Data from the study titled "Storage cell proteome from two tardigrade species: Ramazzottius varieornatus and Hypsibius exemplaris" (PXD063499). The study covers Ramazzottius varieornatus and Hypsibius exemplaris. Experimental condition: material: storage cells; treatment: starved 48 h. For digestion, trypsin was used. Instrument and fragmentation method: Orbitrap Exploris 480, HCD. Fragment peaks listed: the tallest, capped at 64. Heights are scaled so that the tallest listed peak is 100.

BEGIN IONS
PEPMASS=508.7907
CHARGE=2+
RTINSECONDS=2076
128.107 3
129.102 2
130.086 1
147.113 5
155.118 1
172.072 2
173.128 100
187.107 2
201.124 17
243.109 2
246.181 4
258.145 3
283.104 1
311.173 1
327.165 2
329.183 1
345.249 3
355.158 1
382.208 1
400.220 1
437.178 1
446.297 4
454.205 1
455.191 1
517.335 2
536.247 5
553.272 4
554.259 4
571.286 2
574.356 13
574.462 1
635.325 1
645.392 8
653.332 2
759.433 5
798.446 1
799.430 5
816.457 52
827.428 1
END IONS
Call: SIGNAGATVVK (99%)
Chemical formula: C43H77N13O15; Precursor error: +0.6 ppm; Matched intensity: 90%; Cleavages seen: 9 of 10; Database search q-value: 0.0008; Source protein: Uncharacterized protein (RvY_14933, A0A1D1VUR3); Residues: 60-70; Organism: Ramazzottius varieornatus; Measured neutral mass: 1015.567 Da
Peak annotations:
147.113 → y(1)
246.181 → y(2)
345.249 → y(3)
446.297 → y(4)
517.335 → y(5)
574.356 → y(6)
645.392 → y(7)
759.433 → y(8)
816.457 → y(9)
201.124 → b(2)
258.145 → b(3)
571.286 → b(7)
129.102 → y(1)-H2O
130.086 → y(1)-NH3
798.446 → y(9)-H2O
799.430 → y(9)-NH3
400.220 → y(9)-NH3++
355.158 → b(4)-NH3
553.272 → b(7)-H2O
554.259 → b(7)-NH3
173.128 → a(2)
172.072 → GN internal
243.109 → GNA internal
329.183 → GATV internal